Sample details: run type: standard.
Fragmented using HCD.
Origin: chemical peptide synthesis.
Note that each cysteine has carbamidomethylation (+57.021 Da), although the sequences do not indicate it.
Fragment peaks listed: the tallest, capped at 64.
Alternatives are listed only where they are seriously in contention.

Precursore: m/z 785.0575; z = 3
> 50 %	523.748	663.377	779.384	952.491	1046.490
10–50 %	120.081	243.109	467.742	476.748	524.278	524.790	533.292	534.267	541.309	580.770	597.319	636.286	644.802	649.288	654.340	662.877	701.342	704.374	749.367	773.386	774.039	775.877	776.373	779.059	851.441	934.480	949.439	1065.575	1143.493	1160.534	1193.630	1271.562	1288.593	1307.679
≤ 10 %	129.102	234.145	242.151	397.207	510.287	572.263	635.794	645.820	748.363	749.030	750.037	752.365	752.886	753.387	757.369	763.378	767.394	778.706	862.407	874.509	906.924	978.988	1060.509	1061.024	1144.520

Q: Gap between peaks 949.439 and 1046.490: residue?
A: The separation is 97.051, consistent with proline (P) at residue mass 97.053.

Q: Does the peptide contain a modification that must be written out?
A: No modification to report.

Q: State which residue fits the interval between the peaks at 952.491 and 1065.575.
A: The observed gap, 113.084, agrees with the residue mass of leucine or isoleucine (L/I), 113.084.

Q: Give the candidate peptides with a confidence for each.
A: GRIVDYFTIQNPSNVDHYSK
Probability: 99%
Also possible: none

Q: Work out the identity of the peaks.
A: 120.081 [immonium F], 129.102 [y1-18], 234.145 [y2], 242.151 [IQ internal], 243.109 [QN internal], 397.207 [y3], 467.742 [b8-18^2], 476.748 [b8^2], 523.748 [y9^2], 524.278 [b5-17], 533.292 [b9^2], 534.267 [y4], 541.309 [b5], 572.263 [y10-17^2], 580.770 [y10^2], 597.319 [b10^2], 635.794 [y11-18^2], 636.286 [y11-17^2], 644.802 [y11^2], 649.288 [y5], 654.340 [b11^2], 701.342 [y12^2], 704.374 [b6], 748.363 [y6], 779.059 [prec-18^3], 779.384 [prec-17^3], 851.441 [b7], 862.407 [y7], 906.924 [y15^2], 934.480 [b8-18], 949.439 [y8], 952.491 [b8], 978.988 [b17^2], 1046.490 [y9], 1060.509 [b18^2], 1065.575 [b9], 1160.534 [y10], 1193.630 [b10], 1271.562 [y11-17], 1288.593 [y11], 1307.679 [b11]

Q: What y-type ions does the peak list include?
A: y2, y3, y4, y5, y6, y7, y8, y9, y10, y11, y12 and y15.

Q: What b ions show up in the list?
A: b5, b6, b7, b8, b9, b10, b11, b17 and b18.

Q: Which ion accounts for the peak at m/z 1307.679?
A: What appears at m/z 1307.679 is b11, namely the first 11 residues (GRIVDYFTIQN), charge 1+.